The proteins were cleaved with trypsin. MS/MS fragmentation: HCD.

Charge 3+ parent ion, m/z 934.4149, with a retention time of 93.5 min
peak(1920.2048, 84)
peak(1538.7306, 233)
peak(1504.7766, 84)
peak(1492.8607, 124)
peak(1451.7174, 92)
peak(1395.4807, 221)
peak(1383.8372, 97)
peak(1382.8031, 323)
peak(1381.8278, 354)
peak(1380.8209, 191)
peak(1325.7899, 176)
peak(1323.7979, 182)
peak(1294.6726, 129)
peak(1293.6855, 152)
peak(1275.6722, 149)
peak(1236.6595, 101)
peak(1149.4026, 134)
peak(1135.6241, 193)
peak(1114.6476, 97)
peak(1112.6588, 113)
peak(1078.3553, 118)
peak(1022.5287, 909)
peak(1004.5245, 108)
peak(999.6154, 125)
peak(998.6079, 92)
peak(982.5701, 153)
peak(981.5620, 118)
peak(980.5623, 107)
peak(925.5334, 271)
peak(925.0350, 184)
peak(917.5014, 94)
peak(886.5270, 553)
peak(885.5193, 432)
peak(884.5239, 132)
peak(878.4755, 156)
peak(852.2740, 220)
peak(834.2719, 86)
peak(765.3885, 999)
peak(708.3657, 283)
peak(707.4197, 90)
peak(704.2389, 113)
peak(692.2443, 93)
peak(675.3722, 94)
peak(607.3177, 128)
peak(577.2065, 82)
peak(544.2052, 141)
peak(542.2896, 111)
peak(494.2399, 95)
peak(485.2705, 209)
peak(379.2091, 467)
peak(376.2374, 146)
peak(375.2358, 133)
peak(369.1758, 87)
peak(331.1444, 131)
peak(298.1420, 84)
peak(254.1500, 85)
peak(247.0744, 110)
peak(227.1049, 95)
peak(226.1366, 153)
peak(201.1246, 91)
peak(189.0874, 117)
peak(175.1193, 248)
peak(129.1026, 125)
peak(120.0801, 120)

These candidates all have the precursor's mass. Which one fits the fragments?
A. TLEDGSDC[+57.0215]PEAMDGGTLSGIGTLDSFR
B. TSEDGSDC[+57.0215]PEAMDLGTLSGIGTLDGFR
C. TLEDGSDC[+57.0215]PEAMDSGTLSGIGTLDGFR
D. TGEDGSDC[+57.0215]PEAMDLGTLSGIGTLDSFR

B. Matches among the b and y ions: 1 for A, 18 for B, 11 for C and 1 for D.

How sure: confident
Ion assignments:
- y1, 175.1193
- y3, 379.2091
- y4, 494.2399
- y5, 607.3177
- y6, 708.3657
- y7, 765.3885
- y8, 878.4755
- y10, 1022.5287
- y11, 1135.6241
- y12, 1236.6595
- y13, 1293.6855
- b2, 189.0874
- b6, 577.2065
- b7, 692.2443
- b8, 852.2740
- b10, 1078.3553
- b11, 1149.4026
- b13, 1395.4807
- y9-18, 917.5014
- y10-18, 1004.5245
- y13-18, 1275.6722
- y15-17, 1504.7766
- b8-18, 834.2719
- LS internal, 201.1246
- PE internal, 227.1049
- MD internal, 247.0744
- PEA internal, 298.1420
- PEAMD internal, 544.2052
- Imm-F, 120.0801